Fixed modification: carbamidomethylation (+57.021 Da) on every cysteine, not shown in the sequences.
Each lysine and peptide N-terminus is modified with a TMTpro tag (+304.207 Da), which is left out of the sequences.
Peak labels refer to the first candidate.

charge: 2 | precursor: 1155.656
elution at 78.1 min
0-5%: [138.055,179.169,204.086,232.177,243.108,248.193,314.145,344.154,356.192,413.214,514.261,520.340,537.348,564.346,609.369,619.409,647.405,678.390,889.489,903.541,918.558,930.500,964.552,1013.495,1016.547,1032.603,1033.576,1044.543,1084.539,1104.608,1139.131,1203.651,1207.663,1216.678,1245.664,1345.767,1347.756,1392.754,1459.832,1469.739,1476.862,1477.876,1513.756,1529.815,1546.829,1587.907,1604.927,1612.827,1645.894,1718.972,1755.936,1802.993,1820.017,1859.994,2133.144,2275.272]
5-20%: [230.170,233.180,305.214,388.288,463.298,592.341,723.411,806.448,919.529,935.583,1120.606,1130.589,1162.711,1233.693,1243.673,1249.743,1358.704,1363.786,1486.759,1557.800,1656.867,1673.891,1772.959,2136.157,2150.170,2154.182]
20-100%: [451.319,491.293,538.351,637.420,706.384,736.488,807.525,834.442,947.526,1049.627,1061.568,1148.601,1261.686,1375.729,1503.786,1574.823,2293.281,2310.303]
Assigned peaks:
m/z 451.319: y1 +K
m/z 538.351: y2 +S
m/z 637.420: y3 +V
m/z 736.488: y4 +V
m/z 807.525: y5 +A
m/z 935.583: y6 +Q
m/z 1049.627: y7 +N
m/z 1162.711: y8 +L
m/z 1249.743: y9 +S
m/z 1363.786: y10 +N
m/z 1476.862: y11 +L
m/z 1604.927: y12 +Q
m/z 1718.972: y13 +N
m/z 1820.017: y14 +T
m/z 491.293: b1 +W
m/z 592.341: b2 +T
m/z 706.384: b3 +N
m/z 834.442: b4 +Q
m/z 947.526: b5 +L
m/z 1061.568: b6 +N
m/z 1148.601: b7 +S
m/z 1261.686: b8 +L
m/z 1375.729: b9 +N
m/z 1503.786: b10 +Q
m/z 1574.823: b11 +A
m/z 1673.891: b12 +V
m/z 1772.959: b13 +V
m/z 1859.994: b14 +S
m/z 520.340: y2-H2O
m/z 619.409: y3-H2O
m/z 918.558: y6-NH3
m/z 1032.603: y7-NH3
m/z 1345.767: y10-H2O
m/z 1459.832: y11-NH3
m/z 1587.907: y12-NH3
m/z 1802.993: y14-NH3
m/z 930.500: b5-NH3
m/z 1044.543: b6-NH3
m/z 1130.589: b7-H2O
m/z 1243.673: b8-H2O
m/z 1358.704: b9-NH3
m/z 1486.759: b10-NH3
m/z 1557.800: b11-NH3
m/z 1656.867: b12-NH3
m/z 1755.936: b13-NH3
m/z 463.298: a1
m/z 564.346: a2
m/z 678.390: a3
m/z 806.448: a4
m/z 919.529: a5
m/z 1033.576: a6
m/z 1120.606: a7
m/z 1233.693: a8
m/z 1546.829: a11
m/z 1645.894: a12
m/z 2310.303: precursor
m/z 243.108: internal-NQ
m/z 314.145: internal-NQA
m/z 344.154: internal-TNQ
m/z 356.192: internal-NQL
m/z 413.214: internal-NQAV
m/z 305.214: cleaved tag
Call: WTNQLNSLNQAVVSK (confidence 99%)
Modified residues: only the fixed ones | Molecular formula: C90[13C]14H170N24[15N]4O30 | Share of listed intensity explained: 84% | Cleavages seen: 14 of 14 | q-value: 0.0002 | Taxon: Rattus norvegicus | Measured neutral mass: 2309.297 Da

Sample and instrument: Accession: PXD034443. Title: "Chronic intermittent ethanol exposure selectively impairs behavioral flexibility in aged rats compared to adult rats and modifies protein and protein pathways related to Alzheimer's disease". The sample comes from Rattus norvegicus. Young adult (8 weeks) and aged (70 weeks) rats received ethanol or water by gavage every other day ten times, then were tested for spatial memory and behavioral flexibility. Hippocampal proteomes and phosphoproteomes were compared between ethanol- and water-treated rats within each age group using TMTpro multiplexing, with one plex per age group fractionated into many runs. Conditions of this sample: material: hippocampus; time: aged (70 weeks old at start); tmt mix: ethanol gavage and water gavage rats; fraction: 16. Cleavage enzyme: trypsin. Acquired on Q Exactive HF.